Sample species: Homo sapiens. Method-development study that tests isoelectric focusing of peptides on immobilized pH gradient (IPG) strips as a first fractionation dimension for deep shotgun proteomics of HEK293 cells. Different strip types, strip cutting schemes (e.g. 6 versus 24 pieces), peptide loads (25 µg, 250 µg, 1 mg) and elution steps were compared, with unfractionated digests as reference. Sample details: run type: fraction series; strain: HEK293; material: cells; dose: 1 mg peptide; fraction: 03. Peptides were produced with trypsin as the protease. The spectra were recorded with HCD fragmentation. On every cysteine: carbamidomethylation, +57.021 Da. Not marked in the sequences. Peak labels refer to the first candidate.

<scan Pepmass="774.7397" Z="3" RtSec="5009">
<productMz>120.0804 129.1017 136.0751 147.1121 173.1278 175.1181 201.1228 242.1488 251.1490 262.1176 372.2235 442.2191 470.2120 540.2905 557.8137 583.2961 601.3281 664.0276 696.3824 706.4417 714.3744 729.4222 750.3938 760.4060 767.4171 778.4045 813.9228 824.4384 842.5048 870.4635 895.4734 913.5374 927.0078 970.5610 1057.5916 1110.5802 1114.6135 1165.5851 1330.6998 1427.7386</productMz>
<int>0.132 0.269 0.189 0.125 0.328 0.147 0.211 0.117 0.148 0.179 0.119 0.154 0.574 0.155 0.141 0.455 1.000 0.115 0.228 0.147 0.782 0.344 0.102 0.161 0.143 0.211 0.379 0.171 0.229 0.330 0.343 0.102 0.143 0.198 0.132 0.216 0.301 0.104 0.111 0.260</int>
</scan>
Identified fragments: 601.33: y(5); 714.37: y(14) 2+; 470.21: b(4); 583.30: b(5); 813.92: y(17) 2+; 729.42: y(6); 895.47: b(9); 870.46: y(18) 2+; 173.13: LS-CO internal; 1114.61: y(11); 1427.74: y(14); 842.50: y(7); 696.38: b(6); 778.40: y(16) 2+; 201.12: LS internal; 970.56: y(9); 262.12: b(2); 824.44: b(8); 442.22: a(4); 251.15: HL internal; 175.12: y(1); 767.42: b(7); 927.01: y(19) 2+; 557.81: y(11) 2+; 120.08: immonium F; 1057.59: y(10); 242.15: IAG internal; 664.03: y(20) 3+; 1330.70: y(13); 913.54: y(8)
Putative IDs:
1. [+43.0058]-FAAHLIAGAPSEGSGALKPELSR - 99%
Modifications: carbamylation on the N-terminus
Monoisotopic mass: 2321.2128 Da
Mass error: -6.7 ppm
Protein match: Nucleolar complex protein 3 homolog (NOC3L, Q8WTT2)
Organism: Homo sapiens
Stretches of unproven order: F1-A2, S11-E12, P19-S22